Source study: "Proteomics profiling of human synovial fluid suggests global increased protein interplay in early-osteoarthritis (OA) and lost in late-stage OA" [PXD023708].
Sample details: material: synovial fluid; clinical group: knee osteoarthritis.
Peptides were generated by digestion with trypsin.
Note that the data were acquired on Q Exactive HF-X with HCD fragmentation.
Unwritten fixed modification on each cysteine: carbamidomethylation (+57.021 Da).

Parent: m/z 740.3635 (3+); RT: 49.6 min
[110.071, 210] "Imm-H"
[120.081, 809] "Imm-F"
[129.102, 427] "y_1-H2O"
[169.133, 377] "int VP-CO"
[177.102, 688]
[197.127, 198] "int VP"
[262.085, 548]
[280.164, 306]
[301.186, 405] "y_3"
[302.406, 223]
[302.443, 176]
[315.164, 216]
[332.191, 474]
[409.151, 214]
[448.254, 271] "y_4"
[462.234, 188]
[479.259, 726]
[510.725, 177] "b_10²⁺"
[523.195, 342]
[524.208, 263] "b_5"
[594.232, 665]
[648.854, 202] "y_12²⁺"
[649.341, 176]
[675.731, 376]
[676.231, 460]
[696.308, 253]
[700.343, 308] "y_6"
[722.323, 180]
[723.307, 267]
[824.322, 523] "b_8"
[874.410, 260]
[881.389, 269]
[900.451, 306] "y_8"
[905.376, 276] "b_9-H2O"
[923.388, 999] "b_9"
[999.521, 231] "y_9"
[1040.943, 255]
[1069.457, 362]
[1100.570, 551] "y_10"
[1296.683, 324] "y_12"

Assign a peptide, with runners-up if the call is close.
EAHDAQGDVPVTVTVHDFPGK (very strong)

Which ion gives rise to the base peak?
You are looking at b_9 at m/z 923.388, which corresponds to the first 9 residues (EAHDAQGDV), charge 1+.